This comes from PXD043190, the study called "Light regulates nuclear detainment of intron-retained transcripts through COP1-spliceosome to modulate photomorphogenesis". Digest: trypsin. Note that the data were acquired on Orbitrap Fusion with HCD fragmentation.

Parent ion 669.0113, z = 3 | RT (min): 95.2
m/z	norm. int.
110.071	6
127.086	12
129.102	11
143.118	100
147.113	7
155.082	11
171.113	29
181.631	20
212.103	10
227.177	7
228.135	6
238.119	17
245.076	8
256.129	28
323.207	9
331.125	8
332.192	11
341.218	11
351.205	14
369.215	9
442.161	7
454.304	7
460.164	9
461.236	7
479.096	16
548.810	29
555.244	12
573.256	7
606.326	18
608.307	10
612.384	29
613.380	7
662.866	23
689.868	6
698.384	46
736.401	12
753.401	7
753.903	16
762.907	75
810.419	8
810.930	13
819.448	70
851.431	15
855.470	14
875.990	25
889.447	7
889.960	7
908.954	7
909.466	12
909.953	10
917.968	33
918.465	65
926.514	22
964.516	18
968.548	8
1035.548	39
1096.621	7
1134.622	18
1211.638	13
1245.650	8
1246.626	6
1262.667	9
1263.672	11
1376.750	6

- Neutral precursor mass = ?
  By the relation M = (m/z − 1.00728) × 3, M is 2004.012 Da.

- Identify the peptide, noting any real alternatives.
  AVGGTDELQVAIDKFEGQK
Estimated confidence: firm, 99%

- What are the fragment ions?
  143.118 [a2+], 918.465 [y17++ 13C], 1035.548 [y9+], 917.968 [y17++], 171.113 [b2+], 1134.622 [y10+], 964.516 [y8+], 851.431 [y7+], 909.466 [y17-NH3++], 736.401 [y6+], 332.192 [y3+], 341.218 [internal-LQV], 1263.672 [y11+ 13C], 129.102 [y1-H2O+], 608.307 [y5+], 1262.667 [y11+], 1245.650 [y11-NH3+], 810.419 [y14++], 331.125 [internal-GGTD], 889.447 [y16++], 147.113 [y1+], 461.236 [y4+], 908.954 [y17-H2O++], 228.135 [b3+]

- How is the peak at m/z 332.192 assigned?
  The m/z 332.192 peak is y3+, meaning the last 3 residues (GQK), charge 1+.

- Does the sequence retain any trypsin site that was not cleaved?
  1, after K14.